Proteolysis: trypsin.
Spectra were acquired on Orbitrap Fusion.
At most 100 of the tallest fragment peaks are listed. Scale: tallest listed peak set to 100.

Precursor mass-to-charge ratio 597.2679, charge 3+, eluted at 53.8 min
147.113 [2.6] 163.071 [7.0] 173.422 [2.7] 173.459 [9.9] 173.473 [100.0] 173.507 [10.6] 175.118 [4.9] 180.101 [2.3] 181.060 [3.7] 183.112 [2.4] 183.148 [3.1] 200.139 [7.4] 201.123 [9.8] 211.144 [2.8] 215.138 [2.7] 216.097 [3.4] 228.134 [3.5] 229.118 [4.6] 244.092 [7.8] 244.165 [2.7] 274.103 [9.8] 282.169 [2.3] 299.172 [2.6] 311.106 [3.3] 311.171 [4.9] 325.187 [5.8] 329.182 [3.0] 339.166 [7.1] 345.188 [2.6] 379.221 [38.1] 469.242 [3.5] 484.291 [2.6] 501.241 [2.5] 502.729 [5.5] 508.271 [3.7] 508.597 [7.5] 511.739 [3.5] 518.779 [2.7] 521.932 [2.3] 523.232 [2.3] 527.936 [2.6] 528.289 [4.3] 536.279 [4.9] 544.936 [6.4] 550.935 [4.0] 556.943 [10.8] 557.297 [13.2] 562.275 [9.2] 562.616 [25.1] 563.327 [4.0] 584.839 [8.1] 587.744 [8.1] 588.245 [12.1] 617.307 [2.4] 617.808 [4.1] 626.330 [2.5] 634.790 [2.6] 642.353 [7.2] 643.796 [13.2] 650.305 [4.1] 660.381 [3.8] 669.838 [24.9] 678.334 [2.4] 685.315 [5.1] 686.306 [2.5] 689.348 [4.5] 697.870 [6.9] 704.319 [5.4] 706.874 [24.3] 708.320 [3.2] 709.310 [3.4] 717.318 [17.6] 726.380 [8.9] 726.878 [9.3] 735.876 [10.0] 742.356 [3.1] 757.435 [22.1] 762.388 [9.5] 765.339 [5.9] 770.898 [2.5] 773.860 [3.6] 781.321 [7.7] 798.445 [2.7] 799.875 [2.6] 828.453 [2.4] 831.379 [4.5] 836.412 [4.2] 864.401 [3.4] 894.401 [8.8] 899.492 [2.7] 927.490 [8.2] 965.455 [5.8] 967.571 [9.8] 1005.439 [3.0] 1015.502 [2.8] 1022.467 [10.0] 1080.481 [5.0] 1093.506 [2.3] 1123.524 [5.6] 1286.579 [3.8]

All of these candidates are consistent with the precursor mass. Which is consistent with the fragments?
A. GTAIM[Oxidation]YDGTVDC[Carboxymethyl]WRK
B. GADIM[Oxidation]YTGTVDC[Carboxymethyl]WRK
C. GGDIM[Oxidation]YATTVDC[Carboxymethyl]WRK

Choice B (GADIM[Oxidation]YTGTVDC[Carboxymethyl]WRK).

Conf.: 99%
Peaks accounted for: 147.113 = y(1), 216.097 = a(3), 244.092 = b(3), 339.166 = b(4)-H2O, 502.729 = y(8)-H2O^2+, 511.739 = y(8)^2+, 634.790 = y(10)-H2O^2+, 643.796 = y(10)^2+, 650.305 = y(4), 685.315 = y(11)-CH4SO^2+, 708.320 = y(11)-H2O^2+, 717.318 = y(11)^2+, 765.339 = y(5), 773.860 = y(12)^2+, 831.379 = y(13)^2+, 864.401 = y(6), 965.455 = y(7), 1005.439 = y(8)-NH3, 1022.467 = y(8), 1123.524 = y(9), 1286.579 = y(10)
Looks chimeric with: NLPLPPPPPPR [z=2] - 175.118 = y(1), 228.134 = b(2), 325.187 = b(3), 563.327 = y(5), 660.381 = y(6), 757.435 = y(7), 967.571 = y(9)